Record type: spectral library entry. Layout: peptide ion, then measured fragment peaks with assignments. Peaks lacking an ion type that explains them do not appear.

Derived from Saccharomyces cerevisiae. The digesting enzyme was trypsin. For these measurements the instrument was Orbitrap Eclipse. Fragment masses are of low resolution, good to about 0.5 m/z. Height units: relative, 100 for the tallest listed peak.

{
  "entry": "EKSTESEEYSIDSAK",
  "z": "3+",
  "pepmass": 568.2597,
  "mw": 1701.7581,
  "data": [[218.11, 5, "y2+"], [240.07, 15, "b2-H2O+"], [258.07, 24, "b2+"], [310.63, 7, "y6++"], [387.09, 11, "b7-H2O++"], [392.20, 18, "y7++"], [396.24, 13, "b7++"], [420.09, 33, "y4+"], [451.68, 31, "b8-H2O++"], [456.84, 16, "y8++"], [460.62, 28, "b8++"], [533.41, 86, "y5+ or b9-H2O++"], [542.05, 44, "b9++"], [620.33, 100, "y6+"], [621.25, 27, "y6+ iso1"], [633.31, 18, "b11-H2O++"], [773.33, 10, "b7-H2O+"], [783.32, 76, "y7+"], [784.33, 40, "y7+ iso1"], [791.20, 16, "b7+"], [902.31, 29, "b8-H2O+"], [903.33, 17, "b8-H2O+ iso1"], [912.35, 27, "y8+"], [913.35, 12, "y8+ iso1"], [920.35, 21, "b8+"], [1065.44, 6, "b9-H2O+"]]
}
Estimated confidence: 99%